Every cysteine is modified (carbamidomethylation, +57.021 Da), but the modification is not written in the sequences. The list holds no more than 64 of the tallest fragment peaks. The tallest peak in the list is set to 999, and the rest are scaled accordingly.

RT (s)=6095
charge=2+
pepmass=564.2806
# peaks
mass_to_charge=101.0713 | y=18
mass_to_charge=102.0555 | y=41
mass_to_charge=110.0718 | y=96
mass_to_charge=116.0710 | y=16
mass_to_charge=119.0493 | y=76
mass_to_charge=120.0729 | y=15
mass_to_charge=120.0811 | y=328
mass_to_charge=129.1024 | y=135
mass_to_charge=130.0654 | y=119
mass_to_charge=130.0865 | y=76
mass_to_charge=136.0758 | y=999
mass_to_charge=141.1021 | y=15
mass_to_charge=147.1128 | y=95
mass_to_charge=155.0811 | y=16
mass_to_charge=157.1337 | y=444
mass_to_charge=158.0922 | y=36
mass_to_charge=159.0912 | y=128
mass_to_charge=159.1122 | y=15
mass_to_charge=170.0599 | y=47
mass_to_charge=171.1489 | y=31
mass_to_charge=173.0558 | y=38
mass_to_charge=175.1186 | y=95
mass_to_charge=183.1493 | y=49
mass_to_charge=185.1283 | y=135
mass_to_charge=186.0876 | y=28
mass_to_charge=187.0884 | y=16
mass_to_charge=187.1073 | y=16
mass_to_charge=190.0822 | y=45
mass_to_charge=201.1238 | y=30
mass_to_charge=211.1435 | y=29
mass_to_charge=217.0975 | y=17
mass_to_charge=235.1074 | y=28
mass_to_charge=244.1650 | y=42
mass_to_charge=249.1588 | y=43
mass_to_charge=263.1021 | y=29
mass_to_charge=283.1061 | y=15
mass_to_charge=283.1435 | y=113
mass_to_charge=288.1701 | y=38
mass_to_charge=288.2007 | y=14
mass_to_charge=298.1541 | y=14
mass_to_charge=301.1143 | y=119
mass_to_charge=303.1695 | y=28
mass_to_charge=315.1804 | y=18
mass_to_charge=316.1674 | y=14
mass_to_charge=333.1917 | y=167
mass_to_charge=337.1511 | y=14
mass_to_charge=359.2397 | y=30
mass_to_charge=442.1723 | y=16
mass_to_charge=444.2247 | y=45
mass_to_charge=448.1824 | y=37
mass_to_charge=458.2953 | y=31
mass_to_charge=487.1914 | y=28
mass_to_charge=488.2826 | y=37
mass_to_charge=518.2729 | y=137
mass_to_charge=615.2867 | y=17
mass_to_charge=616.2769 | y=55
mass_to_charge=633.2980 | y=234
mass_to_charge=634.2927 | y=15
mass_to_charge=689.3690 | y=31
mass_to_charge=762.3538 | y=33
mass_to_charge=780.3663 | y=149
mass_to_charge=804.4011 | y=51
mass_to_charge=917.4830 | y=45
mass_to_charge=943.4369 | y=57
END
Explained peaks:
mz,ion
147.1128,y1
333.1917,y2
518.2729,y4
633.2980,y5
780.3663,y6
943.4369,y7
185.1283,b2
129.1024,y1-H2O
130.0865,y1-NH3
315.1804,y2-H2O
316.1674,y2-NH3
444.2247,y3-NH3
616.2769,y5-NH3
157.1337,a2
158.0922,internal-GQ-CO
173.0558,internal-N(deam)G
186.0876,internal-GQ
235.1074,internal-FN(deam)-CO
263.1021,internal-FN(deam)
301.1143,internal-N(deam)GQ
448.1824,internal-FN(deam)GQ
487.1914,internal-N(deam)GQW
101.0713,Q immonium
120.0811,F immonium
136.0758,Y immonium
159.0912,W immonium
Proposed sequence: ALYFN(deam)GQWK
Match confidence: 99%
Competing matches: -
Mods: deamidation on N5 | Formula: C55H74N12O14 | Monoisotopic mass: 1126.5447 Da | Explained intensity: 72% | Source protein: Plasminogen activator inhibitor 1 (SERPINE1, P05121) | Position in protein: 191-199 | Organism: Homo sapiens

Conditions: Sample source (organism): Homo sapiens. Sample conditions: strain: HUVEC (primary human umbilical vein endothelial cells); material: endothelial cells; treatment: interleukin 1-beta; extract: cytoplasmic fraction; method: Q Exactive, data-dependent acquisition, label-free. Acquired with HCD fragmentation.